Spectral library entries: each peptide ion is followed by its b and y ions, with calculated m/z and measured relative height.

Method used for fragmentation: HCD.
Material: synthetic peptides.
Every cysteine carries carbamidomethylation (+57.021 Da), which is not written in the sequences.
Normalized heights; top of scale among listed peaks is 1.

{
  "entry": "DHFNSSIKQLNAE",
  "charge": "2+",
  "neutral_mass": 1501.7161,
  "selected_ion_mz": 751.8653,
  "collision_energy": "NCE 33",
  "peaks": [[148.060,0.05,"y1"],[219.098,0.07,"y2"],[253.093,1.00,"b2"],[333.140,0.04,"y3"],[400.162,0.31,"b3"],[446.225,0.02,"y4"],[514.204,0.09,"b4"],[529.257,0.07,"b9++"],[574.283,0.01,"y5"],[585.799,0.04,"b10++"],[601.237,0.07,"b5"],[642.820,0.01,"b11++"],[688.269,0.06,"b6"],[702.378,0.07,"y6"],[801.353,0.09,"b7"],[815.462,0.01,"y7"],[902.494,0.01,"y8"],[929.448,0.04,"b8"],[989.526,0.02,"y9"],[1057.506,0.02,"b9"],[1103.569,0.03,"y10"],[1170.590,0.02,"b10"],[1250.638,0.02,"y11"]]
}

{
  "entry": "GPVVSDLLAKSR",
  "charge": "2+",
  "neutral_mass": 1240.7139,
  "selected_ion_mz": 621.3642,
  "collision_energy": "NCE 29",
  "peaks": [[155.081,0.50,"b2"],[175.119,0.06,"y1"],[254.150,0.76,"b3"],[262.151,0.11,"y2"],[353.218,0.21,"b4"],[390.246,0.11,"y3"],[401.743,0.01,"y7++"],[440.250,0.06,"b5"],[445.259,0.08,"y8++"],[461.283,0.24,"y4"],[494.793,0.39,"y9++"],[544.327,0.06,"y10++"],[555.277,0.06,"b6"],[574.367,0.22,"y5"],[592.854,0.13,"y11++"],[668.361,0.04,"b7"],[687.451,0.20,"y6"],[781.445,0.03,"b8"],[802.478,0.24,"y7"],[852.483,0.02,"b9"],[889.510,1.00,"y8"],[988.579,0.52,"y9"],[1087.647,0.14,"y10"]]
}

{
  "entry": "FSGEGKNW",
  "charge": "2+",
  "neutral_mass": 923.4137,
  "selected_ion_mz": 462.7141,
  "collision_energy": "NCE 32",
  "peaks": [[205.097,0.28,"y1"],[235.108,0.76,"b2"],[292.129,0.08,"b3"],[319.140,0.41,"y2"],[421.172,0.08,"b4"],[447.235,0.23,"y3"],[504.257,0.71,"y4"],[633.299,0.11,"y5"],[690.321,0.92,"y6"],[720.331,0.08,"b7"],[777.353,1.00,"y7"]]
}

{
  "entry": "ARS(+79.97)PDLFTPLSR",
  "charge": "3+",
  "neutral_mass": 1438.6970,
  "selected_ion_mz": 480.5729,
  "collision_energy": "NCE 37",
  "peaks": [[175.119,0.17,"y1"],[228.146,0.06,"b2"],[236.648,0.20,"y4++"],[262.151,0.14,"y2"],[287.171,0.02,"y5++"],[304.115,0.03,"b5++"],[375.235,0.24,"y3"],[395.144,0.15,"b3"],[472.288,1.00,"y4"],[573.336,0.25,"y5"],[607.224,0.48,"b5"],[720.308,0.20,"b6"],[720.404,0.05,"y6"],[833.488,0.01,"y7"],[867.376,0.05,"b7"]]
}

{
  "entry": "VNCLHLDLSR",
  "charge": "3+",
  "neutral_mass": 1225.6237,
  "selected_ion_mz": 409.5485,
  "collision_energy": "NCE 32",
  "peaks": [[175.119,0.20,"y1"],[214.119,0.07,"b2"],[262.151,0.14,"y2"],[370.706,0.79,"y6++"],[374.149,0.02,"b3"],[375.235,0.61,"y3"],[427.248,0.13,"y7++"],[490.262,0.63,"y4"],[507.263,0.25,"y8++"],[564.285,0.27,"y9++"],[603.346,1.00,"y5"],[740.405,0.92,"y6"],[853.489,0.28,"y7"],[1013.520,0.01,"y8"]]
}

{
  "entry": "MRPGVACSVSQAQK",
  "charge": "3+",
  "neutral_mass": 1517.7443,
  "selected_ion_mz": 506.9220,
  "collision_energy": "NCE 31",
  "peaks": [[147.113,0.41,"y1"],[275.171,0.09,"y2"],[288.149,0.23,"b2"],[306.668,0.27,"b6++"],[346.208,0.25,"y3"],[386.683,0.20,"b7++"],[430.199,0.07,"b8++"],[442.223,0.18,"b4"],[474.267,0.11,"y4"],[479.733,0.05,"b9++"],[541.292,0.61,"b5"],[561.299,1.00,"y5"],[612.329,0.80,"b6"],[616.309,0.07,"y12++"],[660.367,0.34,"y6"],[747.400,0.61,"y7"],[772.359,0.09,"b7"],[859.391,0.14,"b8"],[907.430,0.16,"y8"],[978.467,0.05,"y9"]]
}

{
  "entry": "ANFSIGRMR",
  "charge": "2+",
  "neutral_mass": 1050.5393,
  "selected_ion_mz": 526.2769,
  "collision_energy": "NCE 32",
  "peaks": [[175.119,0.62,"y1"],[186.087,1.00,"b2"],[260.145,0.09,"y4++"],[306.159,0.14,"y2"],[316.687,0.08,"y5++"],[333.156,0.20,"b3"],[360.203,0.15,"y6++"],[420.188,0.09,"b4"],[433.737,0.48,"y7++"],[490.758,0.39,"y8++"],[519.282,0.25,"y4"],[632.366,0.14,"y5"],[719.398,0.26,"y6"],[746.394,0.16,"b7"],[866.466,0.15,"y7"],[877.435,0.14,"b8"]]
}

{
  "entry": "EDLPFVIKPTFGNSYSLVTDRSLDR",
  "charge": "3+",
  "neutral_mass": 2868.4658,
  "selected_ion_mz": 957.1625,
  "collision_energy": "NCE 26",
  "peaks": [[175.119,0.18,"y1"],[245.077,0.13,"b2"],[323.685,0.12,"y5++"],[358.161,0.06,"b3"],[455.214,0.03,"b4"],[602.282,0.07,"b5"],[646.363,0.03,"y5"],[701.350,0.17,"b6"],[791.895,0.03,"y14++"],[814.435,0.07,"b7"],[862.438,0.03,"y7"],[915.953,0.03,"y16++"],[964.479,1.00,"y17++"],[1028.526,0.43,"y18++"],[1055.049,0.02,"b19++"],[1085.069,0.43,"y19++"],[1134.603,0.10,"y20++"],[1208.137,0.09,"y21++"],[1256.663,0.16,"y22++"],[1348.184,0.03,"b24++"]]
}

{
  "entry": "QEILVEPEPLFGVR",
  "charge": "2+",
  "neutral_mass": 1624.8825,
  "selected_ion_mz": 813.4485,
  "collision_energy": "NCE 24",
  "peaks": [[175.119,0.03,"y1"],[258.108,0.37,"b2"],[331.209,0.06,"y3"],[371.193,0.53,"b3"],[457.758,0.06,"y8++"],[478.277,0.03,"y4"],[484.277,0.33,"b4"],[522.280,0.01,"y9++"],[583.345,0.22,"b5"],[628.356,0.01,"y11++"],[684.898,0.03,"y12++"],[688.414,0.12,"y6"],[712.388,0.18,"b6"],[817.457,0.02,"y7"],[914.509,1.00,"y8"],[1043.552,0.68,"y9"],[1142.620,0.35,"y10"],[1255.704,0.24,"y11"],[1368.789,0.09,"y12"]]
}

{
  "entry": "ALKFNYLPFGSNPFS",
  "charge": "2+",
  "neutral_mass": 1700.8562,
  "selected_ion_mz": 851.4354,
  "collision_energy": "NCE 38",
  "peaks": [[185.128,0.07,"b2"],[253.118,0.40,"y2"],[313.223,0.08,"b3"],[350.171,1.00,"y3"],[460.292,0.20,"b4"],[464.214,0.08,"y4"],[474.271,0.02,"b8++"],[574.335,0.09,"b5"],[737.398,0.17,"b6"],[755.336,0.01,"y7"],[850.482,0.26,"b7"],[852.389,0.16,"y8"],[947.535,0.01,"b8"],[1094.603,0.02,"b9"],[1151.625,0.02,"b10"],[1238.657,0.01,"b11"],[1352.700,0.05,"b12"]]
}

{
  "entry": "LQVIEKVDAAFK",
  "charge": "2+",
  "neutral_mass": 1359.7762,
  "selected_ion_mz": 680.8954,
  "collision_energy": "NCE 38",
  "peaks": [[147.113,0.19,"y1"],[242.150,1.00,"b2"],[294.181,0.19,"y2"],[341.218,0.24,"b3"],[365.218,0.07,"y3"],[436.255,0.19,"y4"],[454.302,0.01,"b4"],[510.790,0.02,"y9++"],[551.282,0.18,"y5"],[560.324,0.02,"y10++"],[650.351,0.17,"y6"],[778.446,0.15,"y7"],[907.488,0.18,"y8"],[925.535,0.01,"b8"],[1020.572,0.19,"y9"],[1119.641,0.11,"y10"]]
}

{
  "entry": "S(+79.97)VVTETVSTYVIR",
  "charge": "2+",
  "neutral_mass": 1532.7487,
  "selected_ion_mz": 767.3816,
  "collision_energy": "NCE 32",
  "peaks": [[175.119,0.10,"y1"],[267.074,0.19,"b2"],[288.203,0.05,"y2"],[366.142,0.20,"b3"],[387.271,0.06,"y3"],[467.190,0.03,"b4"],[550.335,0.08,"y4"],[651.382,0.11,"y5"],[738.414,0.58,"y6"],[837.483,0.32,"y7"],[938.531,0.67,"y8"],[1067.573,0.42,"y9"],[1168.621,1.00,"y10"],[1267.689,0.14,"y11"]]
}

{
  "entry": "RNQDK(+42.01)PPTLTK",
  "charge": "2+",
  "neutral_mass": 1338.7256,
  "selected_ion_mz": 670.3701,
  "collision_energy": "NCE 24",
  "peaks": [[147.113,0.23,"y1"],[248.160,0.42,"y2"],[342.675,0.05,"b5++"],[361.245,0.11,"y3"],[391.201,0.08,"b6++"],[490.251,0.19,"b8++"],[514.237,1.00,"b4"],[546.793,0.07,"b9++"],[559.345,0.05,"y5"],[597.317,0.20,"b10++"],[656.398,0.41,"y6"],[684.342,0.69,"b5"],[781.395,0.05,"b6"],[826.503,0.73,"y7"],[979.496,0.15,"b8"],[1092.580,0.31,"b9"],[1183.632,0.03,"y10"],[1193.627,0.21,"b10"]]
}

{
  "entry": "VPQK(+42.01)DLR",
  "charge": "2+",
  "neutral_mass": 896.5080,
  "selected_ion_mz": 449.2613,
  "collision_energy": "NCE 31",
  "peaks": [[175.119,0.05,"y1"],[197.128,0.03,"b2"],[288.203,0.56,"y2"],[351.201,0.02,"y5++"],[399.727,1.00,"y6++"],[403.230,0.05,"y3"],[573.336,0.18,"y4"],[610.320,0.04,"b5"],[701.394,0.29,"y5"],[798.447,0.23,"y6"]]
}